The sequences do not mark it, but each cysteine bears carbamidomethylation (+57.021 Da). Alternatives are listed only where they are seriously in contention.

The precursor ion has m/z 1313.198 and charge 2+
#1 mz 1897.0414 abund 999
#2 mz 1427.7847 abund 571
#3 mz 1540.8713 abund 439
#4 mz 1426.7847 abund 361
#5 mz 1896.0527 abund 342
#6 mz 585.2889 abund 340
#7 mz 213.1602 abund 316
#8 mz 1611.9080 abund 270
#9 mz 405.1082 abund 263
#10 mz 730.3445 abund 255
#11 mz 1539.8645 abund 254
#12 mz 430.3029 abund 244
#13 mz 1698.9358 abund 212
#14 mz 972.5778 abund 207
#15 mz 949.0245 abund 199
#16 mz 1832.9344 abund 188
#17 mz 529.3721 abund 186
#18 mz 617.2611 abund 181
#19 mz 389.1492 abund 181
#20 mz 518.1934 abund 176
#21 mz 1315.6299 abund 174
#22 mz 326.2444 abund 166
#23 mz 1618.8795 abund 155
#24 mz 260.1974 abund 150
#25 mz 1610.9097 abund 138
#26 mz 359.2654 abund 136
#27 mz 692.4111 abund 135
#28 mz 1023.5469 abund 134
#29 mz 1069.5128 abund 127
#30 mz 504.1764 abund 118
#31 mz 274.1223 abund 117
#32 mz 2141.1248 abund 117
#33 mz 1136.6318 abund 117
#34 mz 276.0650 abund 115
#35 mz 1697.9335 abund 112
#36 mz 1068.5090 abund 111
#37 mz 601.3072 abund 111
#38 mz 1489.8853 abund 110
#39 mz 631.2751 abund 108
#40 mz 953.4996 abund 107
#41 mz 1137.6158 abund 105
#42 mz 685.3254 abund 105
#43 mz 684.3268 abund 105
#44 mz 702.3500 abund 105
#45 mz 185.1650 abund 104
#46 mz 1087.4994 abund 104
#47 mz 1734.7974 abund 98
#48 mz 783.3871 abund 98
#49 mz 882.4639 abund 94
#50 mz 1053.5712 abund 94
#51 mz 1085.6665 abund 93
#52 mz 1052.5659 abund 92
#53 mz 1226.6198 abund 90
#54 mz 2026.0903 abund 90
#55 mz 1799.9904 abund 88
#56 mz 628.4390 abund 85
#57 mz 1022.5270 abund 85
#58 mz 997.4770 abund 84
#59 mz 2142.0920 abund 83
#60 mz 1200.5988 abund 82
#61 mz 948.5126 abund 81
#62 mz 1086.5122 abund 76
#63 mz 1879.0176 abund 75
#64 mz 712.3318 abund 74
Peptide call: VLLCDEPTSALDPELSQEVVAVLK
Assignment confidence: probable
Mods: only the fixed ones
Calculated monoisotopic mass: 2624.3619 Da
Share of listed intensity explained: 58%
Bonds covered: 15 of 23
Neutral mass: 2624.381 Da
Labelled peaks: 185.1650 is a2, 213.1602 is b2, 260.1974 is y2, 326.2444 is b3, 359.2654 is y3, 389.1492 is int LCD, 405.1082 is int CDE, 430.3029 is y4, 518.1934 is int LCDE, 529.3721 is y5, 585.2889 is int PTSALD, 601.3072 is b5, 628.4390 is y6, 684.3268 is int PELSQE, 702.3500 is a6, 712.3318 is b6-H2O, 730.3445 is b6, 948.5126 is y18++, 972.5778 is y9, 997.4770 is b9-H2O, 1068.5090 is b10-H2O, 1069.5128 is b10-H2O isotope, 1085.6665 is y10, 1086.5122 is b10, 1087.4994 is b10 isotope, 1426.7847 is y13, 1427.7847 is y13 isotope, 1539.8645 is y14, 1540.8713 is y14 isotope, 1610.9097 is y15, 1697.9335 is y16, 1698.9358 is y16 isotope, 1879.0176 is y18-NH3, 1896.0527 is y18

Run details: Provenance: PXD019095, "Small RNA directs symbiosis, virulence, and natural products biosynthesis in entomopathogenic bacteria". The sample derives from Photorhabdus laumondii. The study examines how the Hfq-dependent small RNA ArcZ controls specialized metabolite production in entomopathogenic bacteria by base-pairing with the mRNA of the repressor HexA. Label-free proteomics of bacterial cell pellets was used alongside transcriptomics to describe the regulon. Digestion of the proteins employed trypsin. Recorded on Q Exactive.